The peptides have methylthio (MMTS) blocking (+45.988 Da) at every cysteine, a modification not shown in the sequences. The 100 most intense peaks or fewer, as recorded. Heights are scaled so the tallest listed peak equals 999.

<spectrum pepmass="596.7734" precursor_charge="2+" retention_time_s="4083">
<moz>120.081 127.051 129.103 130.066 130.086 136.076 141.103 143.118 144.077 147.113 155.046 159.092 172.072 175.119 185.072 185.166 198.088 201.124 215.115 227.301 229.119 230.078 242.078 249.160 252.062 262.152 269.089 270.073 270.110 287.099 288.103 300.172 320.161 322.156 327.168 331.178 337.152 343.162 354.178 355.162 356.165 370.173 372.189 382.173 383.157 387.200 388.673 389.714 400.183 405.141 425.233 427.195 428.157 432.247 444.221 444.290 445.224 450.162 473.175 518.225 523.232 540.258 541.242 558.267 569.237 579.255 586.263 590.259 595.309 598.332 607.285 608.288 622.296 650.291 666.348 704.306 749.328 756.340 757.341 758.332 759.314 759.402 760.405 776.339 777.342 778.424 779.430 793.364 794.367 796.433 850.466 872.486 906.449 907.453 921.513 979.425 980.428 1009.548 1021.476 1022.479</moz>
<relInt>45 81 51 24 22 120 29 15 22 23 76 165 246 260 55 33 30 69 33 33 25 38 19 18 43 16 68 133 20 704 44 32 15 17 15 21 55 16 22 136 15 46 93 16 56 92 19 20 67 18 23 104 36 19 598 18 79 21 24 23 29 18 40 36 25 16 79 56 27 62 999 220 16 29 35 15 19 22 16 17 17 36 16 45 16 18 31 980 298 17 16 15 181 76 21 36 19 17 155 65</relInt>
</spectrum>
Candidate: GNDLWYGPDR
Match probability: 99%
Modified residues: none
Chemical formula: C53H73N15O17
Calculated monoisotopic mass: 1191.5309 Da
Explained intensity: 79%
Bond coverage: 7 of 9
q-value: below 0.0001
Source protein: Chlorophyll a-b binding protein 3, chloroplastic (LHCB3, Q9S7M0)
Species: Arabidopsis thaliana
Order not shown by the fragments: G1-N2, P8-D9
Explained peaks: 175.119 (y1) | 387.200 (y3) | 444.221 (y4) | 607.285 (y5) | 793.364 (y6) | 906.449 (y7) | 1021.476 (y8) | 172.072 (b2) | 287.099 (b3) | 400.183 (b4) | 586.263 (b5) | 749.328 (b6) | 370.173 (y3-NH3) | 427.195 (y4-NH3) | 590.259 (y5-NH3) | 776.339 (y6-NH3) | 388.673 (y6-NH3^2) | 155.046 (b2-NH3) | 269.089 (b3-H2O) | 270.073 (b3-NH3) | 382.173 (b4-H2O) | 383.157 (b4-NH3) | 569.237 (b5-NH3) | 144.077 (a2) | 372.189 (a4) | 558.267 (a5) | 201.124 (int. DL-CO) | 229.119 (int. DL) | 230.078 (int. ND) | 270.110 (int. GPD) | 300.172 (int. LW) | 343.162 (int. NDL) | 136.076 (imm(Y)) | 159.092 (imm(W)) | 288.103 (b3 isotope) | 445.224 (y4 isotope) | 608.288 (y5 isotope) | 777.342 (y6-NH3 isotope) | 794.367 (y6 isotope) | 907.453 (y7 isotope) | 1022.479 (y8 isotope)

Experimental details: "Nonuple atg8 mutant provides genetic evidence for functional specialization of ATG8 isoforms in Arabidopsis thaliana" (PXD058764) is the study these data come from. Derived from Arabidopsis thaliana. The study tests whether the nine ATG8 isoforms of Arabidopsis thaliana have specialised functions, using a nonuple atg8 mutant complemented with single isoforms. Proximity labelling proteomics (TurboID fused to ATG8A or ATG8H, with TurboID alone as control) in seedlings under nitrogen starvation or control medium identifies isoform-specific interactors. Seedlings in ½ MS or nitrogen-free ½ MS overnight, 50 µM biotin 1 h; streptavidin pull-down, on-bead trypsin digestion; nanoLC C18 120 min gradient, Orbitrap Exploris 480 DDA with FAIMS (CV −45/−60/−75 V). The sample: strain: Col-0; material: seedlings, 7-day-old; extract: streptavidin pull-down of biotinylated proteins, on-bead trypsin digest. Digestion: trypsin. MS2 spectra: HCD, acquired on Orbitrap Exploris 480.